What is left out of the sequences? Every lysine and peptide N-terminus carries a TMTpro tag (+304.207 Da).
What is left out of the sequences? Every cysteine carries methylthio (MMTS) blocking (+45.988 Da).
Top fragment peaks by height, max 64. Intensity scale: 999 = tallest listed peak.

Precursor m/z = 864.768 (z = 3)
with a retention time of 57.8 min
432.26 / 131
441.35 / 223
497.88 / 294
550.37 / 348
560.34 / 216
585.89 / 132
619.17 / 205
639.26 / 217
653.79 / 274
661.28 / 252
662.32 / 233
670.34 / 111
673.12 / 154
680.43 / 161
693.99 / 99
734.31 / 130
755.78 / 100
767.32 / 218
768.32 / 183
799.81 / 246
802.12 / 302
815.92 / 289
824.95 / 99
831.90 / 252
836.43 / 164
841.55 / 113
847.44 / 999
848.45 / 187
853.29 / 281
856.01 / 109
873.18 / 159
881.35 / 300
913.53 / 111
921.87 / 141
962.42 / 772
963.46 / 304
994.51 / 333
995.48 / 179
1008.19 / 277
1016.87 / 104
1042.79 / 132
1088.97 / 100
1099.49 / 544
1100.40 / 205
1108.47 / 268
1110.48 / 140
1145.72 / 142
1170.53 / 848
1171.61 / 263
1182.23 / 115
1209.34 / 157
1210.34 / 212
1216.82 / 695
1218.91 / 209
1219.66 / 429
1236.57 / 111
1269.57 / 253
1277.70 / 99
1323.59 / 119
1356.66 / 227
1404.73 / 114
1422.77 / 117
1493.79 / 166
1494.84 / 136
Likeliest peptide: GNYQNLNQSVAHDWTSGLQR
Chance of being right: 99%
Not ruled out: none in contention
PTMs: only the fixed ones | Matched intensity: 60% | Backbone bonds with an ion: 15 of 19 | Source protein: Rho guanine nucleotide exchange factor 10 (ARHGEF10, O15013) | Location: 775-794 | Taxon: Homo sapiens | Order taken from the database: G1-Y3, S16-G17, Q19-R20
Fragment annotation: 560.34 y5 | 661.28 y6 +T | 847.44 y7 +W | 962.42 y8 +D | 1099.49 y9 +H | 550.37 y9^2+ | 1170.53 y10 +A | 585.89 y10^2+ | 1269.57 y11 +V | 1356.66 y12 +S | 799.81 y14^2+ +NQ | 913.53 y16^2+ +NL | 639.26 b3 +GNY | 767.32 b4 +Q | 881.35 b5 +N | 994.51 b6 +L | 1108.47 b7 +N | 1236.57 b8 +Q | 1323.59 b9 +S | 1422.77 b10 +V | 1493.79 b11 +A | 815.92 b12^2+ +H | 1016.87 b15^2+ +DWT | 1088.97 b17^2+ +SG | 1145.72 b18^2+ +L | 1219.66 b8-17 | 848.45 y7 13C | 963.46 y8 13C | 995.48 b6 13C | 1100.40 y9 13C | 1171.61 y10 13C | 1494.84 b11 13C

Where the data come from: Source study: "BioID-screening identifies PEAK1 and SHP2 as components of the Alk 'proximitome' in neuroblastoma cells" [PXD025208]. Sample species: Homo sapiens. Recorded for this sample: strain: neuroblastoma cell line expressing inducible ALK-BirA*; material: cells; extract: streptavidin pull-down of biotinylated proteins. The sample was digested using trypsin. Setup: Orbitrap Fusion Lumos, CID. MS2 resolution: low (0.5 m/z tolerance).